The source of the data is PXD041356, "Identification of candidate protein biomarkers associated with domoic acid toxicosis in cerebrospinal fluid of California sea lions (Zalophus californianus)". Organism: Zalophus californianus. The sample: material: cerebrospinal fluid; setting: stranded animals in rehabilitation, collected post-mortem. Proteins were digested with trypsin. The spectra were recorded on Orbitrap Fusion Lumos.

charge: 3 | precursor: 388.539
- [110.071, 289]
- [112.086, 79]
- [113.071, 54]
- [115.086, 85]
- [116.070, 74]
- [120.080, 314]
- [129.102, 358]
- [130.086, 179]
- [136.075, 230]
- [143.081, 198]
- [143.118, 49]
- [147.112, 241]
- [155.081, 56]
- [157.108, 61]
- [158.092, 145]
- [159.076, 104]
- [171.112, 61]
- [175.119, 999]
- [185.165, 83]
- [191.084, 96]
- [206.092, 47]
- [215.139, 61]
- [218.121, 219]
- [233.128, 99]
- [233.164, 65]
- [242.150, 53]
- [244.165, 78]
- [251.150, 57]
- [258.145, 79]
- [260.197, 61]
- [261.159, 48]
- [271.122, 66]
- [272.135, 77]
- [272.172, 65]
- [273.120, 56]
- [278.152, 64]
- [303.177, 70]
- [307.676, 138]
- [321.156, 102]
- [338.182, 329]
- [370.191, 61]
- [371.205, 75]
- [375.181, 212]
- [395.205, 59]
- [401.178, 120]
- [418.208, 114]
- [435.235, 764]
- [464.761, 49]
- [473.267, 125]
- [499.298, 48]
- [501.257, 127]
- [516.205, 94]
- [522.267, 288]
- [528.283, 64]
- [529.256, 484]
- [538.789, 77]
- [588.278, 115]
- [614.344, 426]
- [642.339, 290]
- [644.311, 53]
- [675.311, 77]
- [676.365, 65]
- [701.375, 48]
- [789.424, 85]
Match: SMRPGLSPYR (confidence 99%)
Mods: none
Formula: C50H82N16O14S
Share of listed intensity explained: 58%
Cleavages seen: 8 of 9
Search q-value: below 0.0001
From protein: Neutral alpha-glucosidase AB (GANAB, A0A6J2BQB5)
Protein positions: 570-579
Neutral mass: 1162.595 Da
Residues the ladder does not order: P4-G5
Ions assigned:
imm R-NH3: 112.086
imm Y: 136.075
internal GL-CO: 143.118
internal PG: 155.081
y1-H2O: 157.108
y1-NH3: 158.092
internal GL: 171.112
y1: 175.119
a2: 191.084
y3(2+): 218.121
internal GLS: 258.145
y2-NH3: 321.156
y2: 338.182
b3: 375.181
y3-NH3: 418.208
y3: 435.235
y8(2+): 473.267
a5: 501.257
y4: 522.267
b5: 529.256
y9(2+): 538.789
a6: 614.344
b6: 642.339
y7: 789.424